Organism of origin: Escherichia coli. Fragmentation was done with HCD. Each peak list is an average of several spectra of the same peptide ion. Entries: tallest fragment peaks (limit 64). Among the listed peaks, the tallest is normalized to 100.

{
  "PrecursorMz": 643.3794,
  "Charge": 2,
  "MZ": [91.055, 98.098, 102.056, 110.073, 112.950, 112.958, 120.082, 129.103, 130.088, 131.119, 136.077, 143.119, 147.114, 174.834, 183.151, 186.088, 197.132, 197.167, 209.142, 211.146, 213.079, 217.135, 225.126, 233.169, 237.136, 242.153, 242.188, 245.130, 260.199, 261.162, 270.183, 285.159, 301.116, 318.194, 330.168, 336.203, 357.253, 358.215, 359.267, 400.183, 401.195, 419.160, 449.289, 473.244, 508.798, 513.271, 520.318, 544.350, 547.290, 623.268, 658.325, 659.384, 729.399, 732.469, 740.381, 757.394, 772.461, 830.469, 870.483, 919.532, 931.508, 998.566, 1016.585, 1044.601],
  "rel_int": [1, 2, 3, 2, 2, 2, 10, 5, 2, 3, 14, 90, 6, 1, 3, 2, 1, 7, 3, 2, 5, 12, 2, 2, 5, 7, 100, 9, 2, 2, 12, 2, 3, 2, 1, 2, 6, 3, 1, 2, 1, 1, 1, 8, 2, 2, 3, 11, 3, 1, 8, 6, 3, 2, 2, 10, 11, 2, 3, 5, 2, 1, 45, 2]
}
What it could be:
  (+57.02)-LVPFLDGQVIK [confident, 99%]
Modified residues: carbamidomethylation on the N-terminus
Elemental formula: C61H100N14O16
Theoretical neutral mass: 1284.7442 Da
Intensity explained: 76%
Cleavages seen: 8 of 10
Protein's organism: Escherichia coli
Assignments: y1 = 147.11, y2 = 260.20, y3 = 359.27, y5 = 544.35, y6 = 659.38, y7 = 772.46, y8 = 919.53, y9 = 1016.59, y9^2 = 508.80, b2 = 270.18, y1-18 = 129.10, y1-17 = 130.09, y9-18 = 998.57, a1 = 143.12, a2 = 242.19, int GQ = 186.09, int VP = 197.13, int PF-28 = 217.14, int FL-28 = 233.17, int PF = 245.13, int FL = 261.16, int GQV = 285.16, int DGQ = 301.12, int PFL = 358.22, int DGQV = 400.18, int PFLD = 473.24, int PFLDGQ = 658.33, imm(F) = 120.08